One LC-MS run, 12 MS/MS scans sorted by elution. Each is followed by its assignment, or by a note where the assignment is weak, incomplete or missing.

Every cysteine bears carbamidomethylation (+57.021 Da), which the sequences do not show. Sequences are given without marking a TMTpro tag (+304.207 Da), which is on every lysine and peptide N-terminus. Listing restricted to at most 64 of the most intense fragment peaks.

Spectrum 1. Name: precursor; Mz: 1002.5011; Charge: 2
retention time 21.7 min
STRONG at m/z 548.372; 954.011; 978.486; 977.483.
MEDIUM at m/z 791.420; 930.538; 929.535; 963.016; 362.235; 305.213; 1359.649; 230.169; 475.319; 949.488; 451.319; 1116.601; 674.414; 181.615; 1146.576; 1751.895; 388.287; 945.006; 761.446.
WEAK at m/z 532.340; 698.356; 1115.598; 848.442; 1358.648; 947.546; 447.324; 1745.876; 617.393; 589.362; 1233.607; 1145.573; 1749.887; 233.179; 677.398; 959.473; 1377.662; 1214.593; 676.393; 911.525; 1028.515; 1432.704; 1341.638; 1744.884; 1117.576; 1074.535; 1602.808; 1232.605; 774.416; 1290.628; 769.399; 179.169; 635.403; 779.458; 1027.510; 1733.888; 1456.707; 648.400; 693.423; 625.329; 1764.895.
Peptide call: GLGGSDGEPASGS[Phospho]PK
Certainty: 0.98
Fragment matches:
| m/z | ion |
|---|---|
| 451.319 | y1 |
| 548.372 | y2 |
| 1027.510 | y7 |
| 362.235 | b1 |
| 475.319 | b2 |
| 532.340 | b3 |
| 589.362 | b4 |
| 676.393 | b5 |
| 791.420 | b6 |
| 848.442 | b7 |
| 977.483 | b8 |
| 1074.535 | b9 |
| 1145.573 | b10 |
| 1232.605 | b11 |
| 617.393 | y3-H3PO4 |
| 674.414 | y4-H3PO4 |
| 761.446 | y5-H3PO4 |
| 929.535 | y7-H3PO4 |
| 1115.598 | y9-H3PO4 |
| 959.473 | b8-H2O |
| 1214.593 | b11-H2O |
| 1358.648 | b13-H3PO4 |
| 447.324 | a2 |
| 648.400 | a5 |
| 949.488 | a8 |
| 1117.576 | a10 |
| 305.213 | intact tag |
| 930.538 | y7-H3PO4 13C |
| 978.486 | b8 13C |

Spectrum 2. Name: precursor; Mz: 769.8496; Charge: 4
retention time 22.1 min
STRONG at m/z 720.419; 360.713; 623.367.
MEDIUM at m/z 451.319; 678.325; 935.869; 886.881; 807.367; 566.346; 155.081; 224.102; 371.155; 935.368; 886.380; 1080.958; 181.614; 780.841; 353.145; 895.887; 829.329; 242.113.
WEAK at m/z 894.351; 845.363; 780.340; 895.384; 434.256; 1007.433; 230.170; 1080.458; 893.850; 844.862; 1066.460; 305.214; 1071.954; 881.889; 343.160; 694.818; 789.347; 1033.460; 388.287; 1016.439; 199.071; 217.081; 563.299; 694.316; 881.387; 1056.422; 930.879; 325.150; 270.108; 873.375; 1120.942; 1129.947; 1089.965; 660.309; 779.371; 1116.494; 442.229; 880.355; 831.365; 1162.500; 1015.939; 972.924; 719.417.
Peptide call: EEDEPEERS[Phospho]GDETPGSEVPGDK
Certainty: 0.99
Fragment matches:
| m/z | ion |
|---|---|
| 451.319 | y1 |
| 566.346 | y2 |
| 623.367 | y3 |
| 720.419 | y4 |
| 360.713 | y4++ |
| 434.256 | b1 |
| 563.299 | b2 |
| 678.325 | b3 |
| 807.367 | b4 |
| 1033.460 | b6 |
| 1162.500 | b7 |
| 829.329 | b11++ |
| 893.850 | b12++ |
| 660.309 | b3-H2O |
| 694.316 | b9-H3PO4++ |
| 780.340 | b11-H3PO4++ |
| 844.862 | b12-H3PO4++ |
| 895.384 | b13-H3PO4++ |
| 935.368 | b13-H2O++ |
| 935.869 | b13-NH3++ |
| 1015.939 | b16-H3PO4++ |
| 1056.422 | b16-NH3++ |
| 1080.458 | b17-H3PO4++ |
| 1120.942 | b17-NH3++ |
| 779.371 | a4 |
| 155.081 | internal PG |
| 199.071 | internal SE-H2O |
| 217.081 | internal SE |
| 224.102 | internal PGS-H2O |
| 242.113 | internal PGS |
| 270.108 | internal PGD |
| 343.160 | internal TPGS |
| 371.155 | internal PGSE |
| 305.214 | intact tag |
| 694.818 | b9-H3PO4++ 13C |
| 780.841 | b11-H3PO4++ 13C |
| 845.363 | b12-H3PO4++ 13C |
| 894.351 | b12++ 13C |
| 895.887 | b13-H3PO4++ 13C |
| 1016.439 | b16-H3PO4++ 13C |
| 1080.958 | b17-H3PO4++ 13C |

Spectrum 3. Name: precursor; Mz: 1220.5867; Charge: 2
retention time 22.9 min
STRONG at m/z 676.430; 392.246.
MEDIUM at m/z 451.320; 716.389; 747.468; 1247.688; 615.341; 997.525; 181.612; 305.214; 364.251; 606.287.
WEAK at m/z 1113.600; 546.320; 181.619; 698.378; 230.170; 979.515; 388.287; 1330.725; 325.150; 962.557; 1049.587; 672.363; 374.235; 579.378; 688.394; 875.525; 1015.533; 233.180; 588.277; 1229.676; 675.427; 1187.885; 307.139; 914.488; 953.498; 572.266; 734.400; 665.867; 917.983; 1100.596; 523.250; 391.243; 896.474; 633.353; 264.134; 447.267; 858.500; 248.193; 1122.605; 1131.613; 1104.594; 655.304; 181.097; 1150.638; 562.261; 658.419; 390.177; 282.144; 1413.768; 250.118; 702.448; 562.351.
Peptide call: SPGSTPT[Phospho]T[Phospho]PTSSQAPQK
Certainty: 0.50
Other contenders: SPGST[Phospho]PTT[Phospho]PTSSQAPQK - 0.45
Too few site-determining ions to place the modification firmly.
Fragment matches for the leading candidate:
| m/z | ion |
|---|---|
| 451.320 | y1 |
| 579.378 | y2 |
| 676.430 | y3 |
| 747.468 | y4 |
| 875.525 | y5 |
| 962.557 | y6 |
| 1049.587 | y7 |
| 1150.638 | y8 |
| 1247.688 | y9 |
| 392.246 | b1 |
| 546.320 | b3 |
| 633.353 | b4 |
| 734.400 | b5 |
| 562.351 | y2-NH3 |
| 658.419 | y3-H2O |
| 858.500 | y5-NH3 |
| 1229.676 | y9-H2O |
| 1330.725 | y10-H3PO4 |
| 665.867 | y10-H3PO4++ |
| 615.341 | b4-H2O |
| 716.389 | b5-H2O |
| 914.488 | b7-H3PO4 |
| 364.251 | a1 |
| 572.266 | internal PTSSQA |
| 305.214 | intact tag |

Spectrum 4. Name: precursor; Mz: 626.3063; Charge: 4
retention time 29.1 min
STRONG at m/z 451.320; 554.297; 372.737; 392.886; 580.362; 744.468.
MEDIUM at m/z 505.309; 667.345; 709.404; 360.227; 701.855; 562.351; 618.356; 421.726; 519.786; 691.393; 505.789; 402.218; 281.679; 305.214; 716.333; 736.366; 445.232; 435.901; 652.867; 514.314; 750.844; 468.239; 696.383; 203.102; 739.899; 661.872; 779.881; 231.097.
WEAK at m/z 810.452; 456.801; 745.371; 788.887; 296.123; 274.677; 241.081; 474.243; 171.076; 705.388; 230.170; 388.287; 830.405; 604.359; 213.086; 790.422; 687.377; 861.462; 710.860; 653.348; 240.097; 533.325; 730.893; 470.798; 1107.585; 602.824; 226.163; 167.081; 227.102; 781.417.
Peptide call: SRLT[Phospho]PVS[Phospho]PESSSTEEK
Certainty: 0.95
Fragment matches:
| m/z | ion |
|---|---|
| 451.320 | y1 |
| 226.163 | y1++ |
| 580.362 | y2 |
| 709.404 | y3 |
| 810.452 | y4 |
| 274.677 | b2++ |
| 421.726 | b4++ |
| 519.786 | b6++ |
| 716.333 | b9++ |
| 562.351 | y2-H2O |
| 281.679 | y2-H2O++ |
| 691.393 | y3-H2O |
| 744.468 | b4-H3PO4 |
| 372.737 | b4-H3PO4++ |
| 470.798 | b6-H3PO4++ |
| 1107.585 | b7-H3PO4 |
| 554.297 | b7-H3PO4++ |
| 602.824 | b8-H3PO4++ |
| 667.345 | b9-H3PO4++ |
| 710.860 | b10-H3PO4++ |
| 750.844 | b10-H2O++ |
| 203.102 | internal TE-CO |
| 213.086 | internal TE-H2O |
| 227.102 | internal PE |
| 231.097 | internal TE |
| 305.214 | intact tag |

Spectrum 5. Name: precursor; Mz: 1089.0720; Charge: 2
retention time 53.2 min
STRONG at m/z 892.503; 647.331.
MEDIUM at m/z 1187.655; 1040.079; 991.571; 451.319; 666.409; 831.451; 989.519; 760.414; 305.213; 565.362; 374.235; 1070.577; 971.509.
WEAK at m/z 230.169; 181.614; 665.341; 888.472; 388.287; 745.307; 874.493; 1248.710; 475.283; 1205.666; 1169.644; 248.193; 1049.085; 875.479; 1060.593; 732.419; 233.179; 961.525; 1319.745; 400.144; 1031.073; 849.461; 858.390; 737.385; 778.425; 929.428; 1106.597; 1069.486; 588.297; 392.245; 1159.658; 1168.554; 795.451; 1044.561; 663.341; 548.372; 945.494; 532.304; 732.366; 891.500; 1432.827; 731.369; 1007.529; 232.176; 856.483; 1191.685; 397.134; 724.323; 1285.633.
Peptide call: ST[Phospho]GDIAGTVVPETNK
Certainty: 0.55
Other contenders: S[Phospho]TGDIAGTVVPETNK - 0.45
Too few site-determining ions to place the modification firmly.
Fragment matches for the leading candidate:
| m/z | ion |
|---|---|
| 451.319 | y1 |
| 565.362 | y2 |
| 666.409 | y3 |
| 795.451 | y4 |
| 892.503 | y5 |
| 991.571 | y6 |
| 1191.685 | y8 |
| 1248.710 | y9 |
| 1319.745 | y10 |
| 1432.827 | y11 |
| 392.245 | b1 |
| 745.307 | b4 |
| 858.390 | b5 |
| 929.428 | b6 |
| 1285.633 | b10 |
| 778.425 | y4-NH3 |
| 874.493 | y5-H2O |
| 875.479 | y5-NH3 |
| 475.283 | b2-H3PO4 |
| 532.304 | b3-H3PO4 |
| 647.331 | b4-H3PO4 |
| 760.414 | b5-H3PO4 |
| 831.451 | b6-H3PO4 |
| 888.472 | b7-H3PO4 |
| 989.519 | b8-H3PO4 |
| 1069.486 | b8-H2O |
| 1168.554 | b9-H2O |
| 1187.655 | b10-H3PO4 |
| 1040.079 | precursor-H3PO4++ |
| 305.213 | intact tag |

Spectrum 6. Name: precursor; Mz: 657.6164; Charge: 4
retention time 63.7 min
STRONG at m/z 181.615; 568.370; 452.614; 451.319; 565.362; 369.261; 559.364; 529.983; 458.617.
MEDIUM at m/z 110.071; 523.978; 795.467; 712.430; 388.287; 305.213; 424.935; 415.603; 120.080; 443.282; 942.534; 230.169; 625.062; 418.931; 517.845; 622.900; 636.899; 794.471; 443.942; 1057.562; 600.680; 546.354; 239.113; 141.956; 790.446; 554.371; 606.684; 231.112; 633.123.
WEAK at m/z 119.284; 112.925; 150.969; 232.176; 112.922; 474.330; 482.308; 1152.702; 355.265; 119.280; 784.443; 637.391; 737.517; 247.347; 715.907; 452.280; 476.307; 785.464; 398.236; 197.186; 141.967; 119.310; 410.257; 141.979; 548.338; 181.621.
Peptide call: KPISTHTVDFT[Phospho]FNK
Certainty: 0.99
Fragment matches:
| m/z | ion |
|---|---|
| 451.319 | y1 |
| 565.362 | y2 |
| 712.430 | y3 |
| 737.517 | b1 |
| 369.261 | b1++ |
| 474.330 | b3++ |
| 517.845 | b4++ |
| 568.370 | b5++ |
| 636.899 | b6++ |
| 424.935 | b6+++ |
| 458.617 | b7+++ |
| 794.471 | b9++ |
| 529.983 | b9+++ |
| 548.338 | y2-NH3 |
| 795.467 | y4-H3PO4 |
| 398.236 | y4-H3PO4++ |
| 942.534 | y5-H3PO4 |
| 1057.562 | y6-H3PO4 |
| 559.364 | b5-H2O++ |
| 785.464 | b9-H2O++ |
| 633.123 | precursor-H3PO4++++ |
| 239.113 | internal TH |
| 110.071 | Imm-H |
| 120.080 | Imm-F |
| 305.213 | intact tag |

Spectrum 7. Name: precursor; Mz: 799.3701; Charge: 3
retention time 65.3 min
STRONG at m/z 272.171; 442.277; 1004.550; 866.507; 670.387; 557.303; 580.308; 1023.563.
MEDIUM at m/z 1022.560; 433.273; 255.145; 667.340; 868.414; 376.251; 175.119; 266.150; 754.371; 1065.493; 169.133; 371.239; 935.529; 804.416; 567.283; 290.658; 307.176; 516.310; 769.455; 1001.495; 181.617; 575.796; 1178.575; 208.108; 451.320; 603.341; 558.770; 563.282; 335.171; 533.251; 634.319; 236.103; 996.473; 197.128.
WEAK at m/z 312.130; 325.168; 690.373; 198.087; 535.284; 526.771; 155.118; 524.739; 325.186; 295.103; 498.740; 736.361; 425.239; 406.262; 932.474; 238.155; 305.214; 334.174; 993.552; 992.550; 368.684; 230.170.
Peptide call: AGM[Oxidation]SSNQS[Phospho]ISS[Phospho]PVLDAVPR
Certainty: 0.98
Fragment matches:
| m/z | ion |
|---|---|
| 175.119 | y1 |
| 272.171 | y2 |
| 371.239 | y3 |
| 442.277 | y4 |
| 557.303 | y5 |
| 670.387 | y6 |
| 769.455 | y7 |
| 866.507 | y8 |
| 376.251 | b1 |
| 433.273 | b2 |
| 580.308 | b3 |
| 667.340 | b4 |
| 754.371 | b5 |
| 868.414 | b6 |
| 996.473 | b7 |
| 255.145 | y2-NH3 |
| 935.529 | y9-H3PO4 |
| 1022.560 | y10-H3PO4 |
| 516.310 | b3-CH4SO |
| 603.341 | b4-CH4SO |
| 690.373 | b5-CH4SO |
| 736.361 | b5-H2O |
| 804.416 | b6-CH4SO |
| 932.474 | b7-CH4SO |
| 1065.493 | b8-H3PO4 |
| 1178.575 | b9-H3PO4 |
| 169.133 | internal PV-CO |
| 197.128 | internal PV |
| 425.239 | internal PVLD |
| 305.214 | intact tag |
| 1023.563 | y10-H3PO4 13C |

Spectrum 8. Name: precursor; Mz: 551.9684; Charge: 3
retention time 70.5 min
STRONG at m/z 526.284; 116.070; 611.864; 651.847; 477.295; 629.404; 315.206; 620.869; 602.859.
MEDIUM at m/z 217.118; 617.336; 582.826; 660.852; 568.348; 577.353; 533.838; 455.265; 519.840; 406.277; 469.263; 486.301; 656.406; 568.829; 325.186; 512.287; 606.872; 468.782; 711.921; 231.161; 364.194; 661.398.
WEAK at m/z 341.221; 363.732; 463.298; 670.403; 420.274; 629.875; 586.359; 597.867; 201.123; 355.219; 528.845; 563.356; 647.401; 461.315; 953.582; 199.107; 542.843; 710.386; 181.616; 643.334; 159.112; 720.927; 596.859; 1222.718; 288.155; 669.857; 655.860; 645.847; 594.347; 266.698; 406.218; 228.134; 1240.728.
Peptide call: RVS[Phospho]PLNLSSVTP
Certainty: 0.99
Fragment matches:
| m/z | ion |
|---|---|
| 116.070 | y1 |
| 217.118 | y2 |
| 461.315 | b1 |
| 231.161 | b1++ |
| 364.194 | b3++ |
| 469.263 | b5++ |
| 526.284 | b6++ |
| 582.826 | b7++ |
| 669.857 | b9++ |
| 199.107 | y2-H2O |
| 629.404 | b3-H3PO4 |
| 315.206 | b3-H3PO4++ |
| 363.732 | b4-H3PO4++ |
| 420.274 | b5-H3PO4++ |
| 953.582 | b6-H3PO4 |
| 477.295 | b6-H3PO4++ |
| 533.838 | b7-H3PO4++ |
| 577.353 | b8-H3PO4++ |
| 617.336 | b8-H2O++ |
| 1240.728 | b9-H3PO4 |
| 620.869 | b9-H3PO4++ |
| 660.852 | b9-H2O++ |
| 670.403 | b10-H3PO4++ |
| 710.386 | b10-H2O++ |
| 720.927 | b11-H3PO4++ |
| 201.123 | internal LS |
| 228.134 | internal LN |
| 288.155 | internal LSS |
| 325.186 | internal PLN |

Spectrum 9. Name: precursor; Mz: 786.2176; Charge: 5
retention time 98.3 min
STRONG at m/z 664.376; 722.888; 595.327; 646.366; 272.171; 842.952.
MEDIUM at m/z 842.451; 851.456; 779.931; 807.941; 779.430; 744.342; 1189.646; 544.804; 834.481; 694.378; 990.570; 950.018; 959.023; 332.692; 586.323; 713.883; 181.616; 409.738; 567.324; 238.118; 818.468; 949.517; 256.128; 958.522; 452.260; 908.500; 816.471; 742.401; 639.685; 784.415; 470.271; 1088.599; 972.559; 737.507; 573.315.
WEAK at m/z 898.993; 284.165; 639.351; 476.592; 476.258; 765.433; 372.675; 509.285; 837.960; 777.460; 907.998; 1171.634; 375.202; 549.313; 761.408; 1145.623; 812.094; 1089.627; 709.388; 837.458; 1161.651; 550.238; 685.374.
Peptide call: RLEDQAATPTGLGSLTPSAAGSTAS[Phospho]LVGVGLPPPTPR
Certainty: 0.25
Other contenders: RLEDQAATPTGLGSLTPSAAGS[Phospho]TASLVGVGLPPPTPR - 0.20; RLEDQAATPTGLGSLT[Phospho]PSAAGSTASLVGVGLPPPTPR - 0.20; RLEDQAATPTGLGSLTPS[Phospho]AAGSTASLVGVGLPPPTPR - 0.15
Too few site-determining ions to place the modification firmly.
Fragment matches for the leading candidate:
| m/z | ion |
|---|---|
| 272.171 | y2 |
| 470.271 | y4 |
| 567.324 | y5 |
| 284.165 | y5++ |
| 664.376 | y6 |
| 332.692 | y6++ |
| 777.460 | y7 |
| 834.481 | y8 |
| 990.570 | y10 |
| 818.468 | b4 |
| 409.738 | b4++ |
| 509.285 | b6++ |
| 1088.599 | b7 |
| 544.804 | b7++ |
| 1189.646 | b8 |
| 595.327 | b8++ |
| 694.378 | b10++ |
| 722.888 | b11++ |
| 779.430 | b12++ |
| 807.941 | b13++ |
| 851.456 | b14++ |
| 907.998 | b15++ |
| 958.522 | b16++ |
| 452.260 | y4-H2O |
| 549.313 | y5-H2O |
| 646.366 | y6-H2O |
| 816.471 | y8-H2O |
| 972.559 | y10-H2O |
| 1171.634 | b8-H2O |
| 586.323 | b8-H2O++ |
| 713.883 | b11-H2O++ |
| 842.451 | b14-H2O++ |
| 898.993 | b15-H2O++ |
| 949.517 | b16-H2O++ |
| 1161.651 | a8 |
| 238.118 | internal PTG-H2O |
| 256.128 | internal PTG |
| 779.931 | b12++ 13C |
| 842.952 | b14-H2O++ 13C |
| 908.500 | b15++ 13C |
| 950.018 | b16-H2O++ 13C |
| 959.023 | b16++ 13C |

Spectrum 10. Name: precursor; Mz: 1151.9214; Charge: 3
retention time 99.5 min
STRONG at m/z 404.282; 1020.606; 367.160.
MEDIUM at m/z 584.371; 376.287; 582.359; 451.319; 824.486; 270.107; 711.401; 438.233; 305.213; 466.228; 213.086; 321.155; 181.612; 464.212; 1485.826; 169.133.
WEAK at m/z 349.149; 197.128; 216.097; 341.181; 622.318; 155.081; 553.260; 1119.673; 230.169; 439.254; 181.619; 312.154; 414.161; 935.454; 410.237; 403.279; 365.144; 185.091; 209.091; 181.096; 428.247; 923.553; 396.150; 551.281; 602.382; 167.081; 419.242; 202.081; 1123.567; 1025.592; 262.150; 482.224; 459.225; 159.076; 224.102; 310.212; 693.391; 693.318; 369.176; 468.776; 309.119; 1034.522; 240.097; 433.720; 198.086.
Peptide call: VPTPS[Phospho]SVASAETNSQQPGPDVPVLEMK
Certainty: 0.60
Other contenders: VPT[Phospho]PSSVASAETNSQQPGPDVPVLEMK - 0.25; VPTPSS[Phospho]VASAETNSQQPGPDVPVLEMK - 0.05
Too few site-determining ions to place the modification firmly.
Fragment matches for the leading candidate:
| m/z | ion |
|---|---|
| 451.319 | y1 |
| 582.359 | y2 |
| 711.401 | y3 |
| 824.486 | y4 |
| 923.553 | y5 |
| 1020.606 | y6 |
| 1119.673 | y7 |
| 1485.826 | y11 |
| 404.282 | b1 |
| 602.382 | b3 |
| 1123.567 | b8 |
| 693.391 | y3-H2O |
| 584.371 | b3-H2O |
| 935.454 | b6-H2O |
| 1034.522 | b7-H2O |
| 1025.592 | b8-H3PO4 |
| 376.287 | a1 |
| 155.081 | internal PG |
| 159.076 | internal AS |
| 169.133 | internal VP-CO |
| 185.091 | internal PD-CO |
| 197.128 | internal VP |
| 198.086 | internal TN-H2O |
| 202.081 | internal NS |
| 213.086 | internal PD |
| 216.097 | internal TN |
| 270.107 | internal GPD |
| 310.212 | internal PVL |
| 312.154 | internal PDV |
| 367.160 | internal PGPD |
| 369.176 | internal GPDV |
| 439.254 | internal PVLE |
| 466.228 | internal PGPDV |
| 305.213 | intact tag |

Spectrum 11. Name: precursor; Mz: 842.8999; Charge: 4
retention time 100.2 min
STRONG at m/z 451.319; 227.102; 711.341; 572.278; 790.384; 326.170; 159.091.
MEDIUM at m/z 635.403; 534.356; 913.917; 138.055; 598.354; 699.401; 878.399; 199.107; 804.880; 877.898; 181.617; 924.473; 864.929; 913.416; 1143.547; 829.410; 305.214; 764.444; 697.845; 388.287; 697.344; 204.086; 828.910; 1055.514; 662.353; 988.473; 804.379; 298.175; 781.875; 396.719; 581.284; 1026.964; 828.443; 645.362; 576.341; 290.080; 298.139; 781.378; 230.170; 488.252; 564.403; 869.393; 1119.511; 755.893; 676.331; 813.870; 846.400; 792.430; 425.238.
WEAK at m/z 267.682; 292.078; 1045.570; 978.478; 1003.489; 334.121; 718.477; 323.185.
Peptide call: RDS[Phospho]FIGTPYWM[Oxidation]APEVVMCETM[Oxidation]K
Certainty: 0.99
Fragment matches:
| m/z | ion |
|---|---|
| 451.319 | y1 |
| 598.354 | y2 |
| 699.401 | y3 |
| 828.443 | y4 |
| 988.473 | y5 |
| 1119.511 | y6 |
| 576.341 | b2 |
| 1003.489 | b5 |
| 581.284 | b7++ |
| 711.341 | b9++ |
| 804.379 | b10++ |
| 877.898 | b11++ |
| 913.416 | b12++ |
| 534.356 | y2-CH4SO |
| 635.403 | y3-CH4SO |
| 764.444 | y4-CH4SO |
| 924.473 | y5-CH4SO |
| 1055.514 | y6-CH4SO |
| 645.362 | b3-H3PO4 |
| 323.185 | b3-H3PO4++ |
| 792.430 | b4-H3PO4 |
| 396.719 | b4-H3PO4++ |
| 1143.547 | b7-H2O |
| 572.278 | b7-H2O++ |
| 662.353 | b9-H3PO4++ |
| 828.910 | b11-H3PO4++ |
| 199.107 | internal TP |
| 227.102 | internal PE |
| 290.080 | internal CE |
| 292.078 | internal MC |
| 298.139 | internal APE |
| 326.170 | internal PEV |
| 334.121 | internal WM[Oxidation] |
| 425.238 | internal PEVV |
| 159.091 | Imm-W |
| 305.214 | intact tag |
| 804.880 | b10++ 13C |
| 829.410 | b11-H3PO4++ 13C |
| 878.399 | b11++ 13C |
| 913.917 | b12++ 13C |

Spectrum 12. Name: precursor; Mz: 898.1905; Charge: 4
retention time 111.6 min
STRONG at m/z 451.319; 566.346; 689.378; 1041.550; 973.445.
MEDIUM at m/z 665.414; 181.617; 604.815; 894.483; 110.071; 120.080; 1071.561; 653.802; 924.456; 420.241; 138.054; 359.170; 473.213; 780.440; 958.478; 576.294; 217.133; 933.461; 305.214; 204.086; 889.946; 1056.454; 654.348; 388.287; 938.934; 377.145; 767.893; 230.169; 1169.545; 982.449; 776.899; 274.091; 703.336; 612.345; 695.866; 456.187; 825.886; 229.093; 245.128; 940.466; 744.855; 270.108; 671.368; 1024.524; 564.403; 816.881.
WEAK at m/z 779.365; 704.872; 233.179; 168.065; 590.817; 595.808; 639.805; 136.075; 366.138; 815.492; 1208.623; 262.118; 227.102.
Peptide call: DSS[Phospho]LPGDLHVTSGPESPFNNIFNDVDK
Certainty: 0.70
Other contenders: DS[Phospho]SLPGDLHVTSGPESPFNNIFNDVDK - 0.30
Too few site-determining ions to place the modification firmly.
Fragment matches for the leading candidate:
| m/z | ion |
|---|---|
| 451.319 | y1 |
| 566.346 | y2 |
| 665.414 | y3 |
| 780.440 | y4 |
| 894.483 | y5 |
| 1041.550 | y6 |
| 420.241 | b1 |
| 1056.454 | b7 |
| 1169.545 | b8 |
| 653.802 | b9++ |
| 703.336 | b10++ |
| 825.886 | b13++ |
| 938.934 | b15++ |
| 982.449 | b16++ |
| 1024.524 | y6-NH3 |
| 576.294 | b3-H3PO4 |
| 689.378 | b4-H3PO4 |
| 958.478 | b7-H3PO4 |
| 1071.561 | b8-H3PO4 |
| 1208.623 | b9-H3PO4 |
| 604.815 | b9-H3PO4++ |
| 654.348 | b10-H3PO4++ |
| 704.872 | b11-H3PO4++ |
| 744.855 | b11-H2O++ |
| 776.899 | b13-H3PO4++ |
| 816.881 | b13-H2O++ |
| 889.946 | b15-H3PO4++ |
| 933.461 | b16-H3PO4++ |
| 973.445 | b16-H2O++ |
| 217.133 | internal PF-CO |
| 227.102 | internal PE |
| 229.093 | internal NN |
| 245.128 | internal PF |
| 262.118 | internal FN |
| 270.108 | internal PGD |
| 359.170 | internal PFN |
| 377.145 | internal FND |
| 473.213 | internal PFNN |
| 110.071 | Imm-H |
| 120.080 | Imm-F |
| 305.214 | intact tag |

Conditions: This sample is of Homo sapiens origin. Sample conditions: strain: RPE1; material: cells; tmt mix: wild type and Cdh1 mutant, barasertib and untreated. Digested with trypsin. The mass spectrometer used was Orbitrap Eclipse, with HCD as the fragmentation method.